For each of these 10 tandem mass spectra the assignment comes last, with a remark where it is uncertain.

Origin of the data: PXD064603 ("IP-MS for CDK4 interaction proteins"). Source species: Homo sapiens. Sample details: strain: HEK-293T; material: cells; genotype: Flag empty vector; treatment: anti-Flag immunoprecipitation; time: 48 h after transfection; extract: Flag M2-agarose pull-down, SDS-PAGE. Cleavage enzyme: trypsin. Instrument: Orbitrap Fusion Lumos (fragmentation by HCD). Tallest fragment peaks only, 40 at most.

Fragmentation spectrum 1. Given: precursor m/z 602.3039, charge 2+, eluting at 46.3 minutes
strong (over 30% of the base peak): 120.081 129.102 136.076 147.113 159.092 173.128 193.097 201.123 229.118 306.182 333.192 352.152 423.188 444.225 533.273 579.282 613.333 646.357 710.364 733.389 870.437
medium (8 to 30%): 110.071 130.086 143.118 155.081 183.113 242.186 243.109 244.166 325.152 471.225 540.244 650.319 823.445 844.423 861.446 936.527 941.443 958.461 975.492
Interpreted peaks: 129.102 y1-H2O+; 130.086 y1-NH3+; 147.113 y1+; 159.092 W immonium; 201.123 a2+; 229.118 b2+; 243.109 int NQ; 325.152 b3-H2O+; 333.192 y2+; 444.225 y3-H2O+; 471.225 b4+; 533.273 y4+; 540.244 b5-H2O+; 646.357 y5+; 733.389 y6+; 844.423 y7-NH3+; 861.446 y7+; 958.461 y8-NH3+; 975.492 y8+
Leading candidate: [+27.9949]-SLNQSLAEWK
Confidence: 0.60
Lower-ranked matches: S[+27.9949]LNQSLAEWK (0.25)

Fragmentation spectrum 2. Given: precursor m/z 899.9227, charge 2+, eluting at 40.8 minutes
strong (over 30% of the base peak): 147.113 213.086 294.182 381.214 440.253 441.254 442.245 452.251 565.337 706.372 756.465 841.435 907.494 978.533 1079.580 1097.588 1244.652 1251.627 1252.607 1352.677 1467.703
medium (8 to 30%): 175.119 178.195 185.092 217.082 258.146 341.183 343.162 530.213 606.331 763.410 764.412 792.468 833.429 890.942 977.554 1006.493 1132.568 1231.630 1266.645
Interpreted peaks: 147.113 y1+; 213.086 b2-H2O+; 217.082 int TD; 294.182 y2+; 343.162 int DQV; 381.214 y3+; 452.251 y4+; 530.213 b5-H2O+; 565.337 y5+; 792.468 y7+; 907.494 y8+; 978.533 y9+; 1079.580 y10+; 1251.627 y11+; 1352.677 y12+; 1467.703 y13+
Leading candidate: ETTDTD[+57.0215]TADQVIASFK
Confidence: 0.90
Lower-ranked matches: none
PTMs: carbamidomethylation on D6; Molecular formula: C75H119N19O32; Explained intensity: 44%; Bonds covered: 12 of 15; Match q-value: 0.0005

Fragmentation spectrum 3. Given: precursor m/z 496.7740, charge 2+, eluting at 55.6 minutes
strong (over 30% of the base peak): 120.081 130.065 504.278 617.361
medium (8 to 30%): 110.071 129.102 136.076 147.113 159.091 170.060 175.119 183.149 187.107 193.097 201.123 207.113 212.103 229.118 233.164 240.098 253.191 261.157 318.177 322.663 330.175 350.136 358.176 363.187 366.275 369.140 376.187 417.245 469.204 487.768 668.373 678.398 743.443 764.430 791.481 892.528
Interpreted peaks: 120.081 F immonium; 129.102 y1-H2O+; 147.113 y1+; 187.107 int SV; 201.123 a2+; 229.118 b2+; 261.157 y2+; 318.177 y3+; 358.176 b3-H2O+; 376.187 b3+; 417.245 y4+; 487.768 precursor-H2O++; 504.278 y5+; 617.361 y6+; 764.430 y7+
Leading candidate: [+27.9949]-LSFISVGNK
Confidence: 0.85
Lower-ranked matches: LS[+27.9949]FISVGNK (0.05)
PTMs: formylation on the N-terminus; Molecular formula: C45H73N11O14; Explained intensity: 51%; Bonds covered: 7 of 8; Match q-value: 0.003

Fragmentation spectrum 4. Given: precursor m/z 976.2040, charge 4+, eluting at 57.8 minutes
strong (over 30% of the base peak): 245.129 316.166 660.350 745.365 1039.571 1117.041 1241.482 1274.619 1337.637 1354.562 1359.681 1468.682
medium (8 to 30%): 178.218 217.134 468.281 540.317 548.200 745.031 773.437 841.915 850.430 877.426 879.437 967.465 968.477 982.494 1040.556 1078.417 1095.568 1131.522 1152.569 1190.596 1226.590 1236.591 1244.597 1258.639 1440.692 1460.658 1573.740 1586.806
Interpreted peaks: none
Leading candidate: not identified

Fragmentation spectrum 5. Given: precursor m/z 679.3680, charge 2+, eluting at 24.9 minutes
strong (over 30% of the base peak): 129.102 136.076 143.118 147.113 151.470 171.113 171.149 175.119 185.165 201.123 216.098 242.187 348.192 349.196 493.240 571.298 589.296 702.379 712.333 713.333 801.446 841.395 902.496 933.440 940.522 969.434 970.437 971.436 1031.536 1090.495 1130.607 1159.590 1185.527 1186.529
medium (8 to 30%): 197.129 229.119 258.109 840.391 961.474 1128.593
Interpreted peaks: 171.149 a2+; 175.119 y1+; 571.298 y9-H2O++; 589.296 y4+; 702.379 y5+; 801.446 y6+; 902.496 y7+; 1031.536 y8+; 1159.590 y9+
Leading candidate: VVQETVLVEE[+57.0215]R
Confidence: 0.40
Lower-ranked matches: VVQETVLVE[+57.0215]ER (0.35)

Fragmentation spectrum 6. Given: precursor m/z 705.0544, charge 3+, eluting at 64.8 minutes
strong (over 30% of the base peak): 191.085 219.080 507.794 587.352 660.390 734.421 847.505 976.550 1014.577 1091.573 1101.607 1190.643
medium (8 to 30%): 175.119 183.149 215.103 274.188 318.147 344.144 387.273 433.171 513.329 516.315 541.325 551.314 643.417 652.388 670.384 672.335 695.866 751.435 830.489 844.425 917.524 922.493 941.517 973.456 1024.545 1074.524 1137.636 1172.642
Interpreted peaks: 175.119 y1+; 274.188 y2+; 387.273 y3+; 507.794 y9++; 551.314 y10++; 660.390 y5+; 830.489 y7+; 917.524 y8+; 941.517 b9+; 1014.577 y9+; 1101.607 y10+; 1172.642 y11+
Leading candidate: ASPLSLLQMASPSGLC[+71.0371]VLVR
Confidence: 0.40
Lower-ranked matches: none

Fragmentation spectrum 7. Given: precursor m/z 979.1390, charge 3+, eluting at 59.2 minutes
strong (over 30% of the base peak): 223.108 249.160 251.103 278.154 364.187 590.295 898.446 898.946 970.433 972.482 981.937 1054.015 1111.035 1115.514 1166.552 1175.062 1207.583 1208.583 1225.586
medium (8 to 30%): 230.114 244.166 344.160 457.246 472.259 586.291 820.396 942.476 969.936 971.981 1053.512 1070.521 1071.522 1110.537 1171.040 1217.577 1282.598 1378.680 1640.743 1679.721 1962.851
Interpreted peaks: 223.108 a2+; 251.103 b2+; 364.187 b3+; 590.295 y4+; 820.396 y6+; 981.937 y15++; 1115.514 y18++; 1171.040 y19-NH3++; 1282.598 y9+; 1962.851 y15+
Leading candidate: SYILTQGPLPNTC[+71.0371]GHFWEMVWEQK
Confidence: 0.35
Lower-ranked matches: none

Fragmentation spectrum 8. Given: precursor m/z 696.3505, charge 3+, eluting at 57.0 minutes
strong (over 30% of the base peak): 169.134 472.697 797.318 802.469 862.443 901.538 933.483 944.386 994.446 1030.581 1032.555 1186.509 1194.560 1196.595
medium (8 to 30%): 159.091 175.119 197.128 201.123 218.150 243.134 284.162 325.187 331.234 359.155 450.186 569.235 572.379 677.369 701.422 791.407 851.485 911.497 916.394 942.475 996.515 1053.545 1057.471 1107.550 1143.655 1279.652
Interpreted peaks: 159.091 W immonium; 201.123 y2-NH3+; 218.150 y2+; 243.134 int LE; 331.234 y3+; 359.155 int TEQ; 472.697 b8++; 569.235 b4+; 572.379 y5+; 701.422 y6+; 797.318 b7+; 802.469 y7+; 901.538 y8+; 916.394 a8+; 944.386 b8+; 1030.581 y9+; 1057.471 b9+; 1186.509 b10+
Leading candidate: HAWC[+71.0371]GGNFLEVTEQILAK
Confidence: 0.70
Lower-ranked matches: none

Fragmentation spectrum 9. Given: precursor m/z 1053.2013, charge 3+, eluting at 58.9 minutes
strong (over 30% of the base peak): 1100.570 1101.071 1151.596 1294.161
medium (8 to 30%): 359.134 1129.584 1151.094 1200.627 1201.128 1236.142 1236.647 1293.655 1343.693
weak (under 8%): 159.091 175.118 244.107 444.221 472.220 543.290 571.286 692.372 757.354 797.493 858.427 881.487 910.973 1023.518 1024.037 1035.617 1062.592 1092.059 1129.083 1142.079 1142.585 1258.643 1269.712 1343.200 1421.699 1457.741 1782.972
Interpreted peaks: 159.091 W immonium; 175.118 y1+; 244.107 b2+; 359.134 b3+; 472.220 b4+; 571.286 b5+; 757.354 b7+; 881.487 y8+; 910.973 y16++; 1024.037 y18++; 1092.059 y20-H2O++; 1101.071 y20++; 1142.585 y21-H2O++; 1151.596 y21++; 1201.128 y22++; 1236.647 y23++; 1294.161 y24++; 1343.693 y25++; 1457.741 y27++
Leading candidate: GWDLVDAVTPGPQ[+0.9840]PTLEQLEEGGPRPLER
Confidence: 0.70
Lower-ranked matches: GWDLVDAVTPGPQPTLEQ[+0.9840]LEEGGPRPLER (0.15)

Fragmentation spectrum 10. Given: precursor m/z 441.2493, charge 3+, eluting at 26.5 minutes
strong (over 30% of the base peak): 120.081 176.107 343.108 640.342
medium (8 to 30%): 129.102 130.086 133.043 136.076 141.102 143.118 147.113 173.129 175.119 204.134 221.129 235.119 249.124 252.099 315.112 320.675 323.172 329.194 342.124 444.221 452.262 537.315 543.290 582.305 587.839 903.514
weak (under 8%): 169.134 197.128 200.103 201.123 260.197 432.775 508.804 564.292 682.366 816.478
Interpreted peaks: 120.081 F immonium; 129.102 y1-H2O+; 130.086 y1-NH3+; 147.113 y1+; 221.129 a2+; 249.124 b2+; 260.197 y2+; 452.262 y7++; 508.804 y8++; 537.315 y9++; 587.839 y10++; 816.478 y6+; 903.514 y7+
Leading candidate: FTGLSKE[+57.0215]ELLK
Confidence: 0.30
Lower-ranked matches: FTGLSKEE[+57.0215]LLK (0.30); FTGLSK[+57.0215]EELLK (0.10)